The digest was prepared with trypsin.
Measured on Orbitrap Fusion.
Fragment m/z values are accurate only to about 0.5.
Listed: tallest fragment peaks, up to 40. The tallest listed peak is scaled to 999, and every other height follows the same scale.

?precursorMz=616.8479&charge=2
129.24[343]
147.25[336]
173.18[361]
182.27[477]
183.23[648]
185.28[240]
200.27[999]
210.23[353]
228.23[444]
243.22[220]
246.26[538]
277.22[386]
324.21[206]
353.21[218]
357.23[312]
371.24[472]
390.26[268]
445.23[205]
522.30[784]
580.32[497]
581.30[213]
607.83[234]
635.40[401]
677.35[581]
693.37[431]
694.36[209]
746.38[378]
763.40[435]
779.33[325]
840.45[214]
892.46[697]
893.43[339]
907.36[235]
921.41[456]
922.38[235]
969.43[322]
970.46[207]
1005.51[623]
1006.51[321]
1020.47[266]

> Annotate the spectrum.
a2 (200.27); y4 (522.30); y7 (892.46); y8 (1005.51); y2 (246.26); b5-H2O (580.32); b2 (228.23); y6 (763.40); b6-H2O (693.37); y5 (635.40); b2-H2O (210.23); y7 isotope (893.43); y1 (147.25); y8 isotope (1006.51); precursor-H2O^2+ (607.83); b7-H2O (840.45); b3-NH3 (324.21)

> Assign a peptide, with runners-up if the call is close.
QVIEQIFEVK, probability 99%

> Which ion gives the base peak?
The signal at m/z 200.27 is annotated a2: the first 2 residues (QV), charge 1+, minus CO.

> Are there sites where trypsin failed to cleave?
The peptide contains none.

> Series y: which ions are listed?
y1, y2, y4, y5, y6, y7 and y8.

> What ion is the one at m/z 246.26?
Ion: y2. m/z: 246.26. Corresponds to the last 2 residues (VK), charge 1+.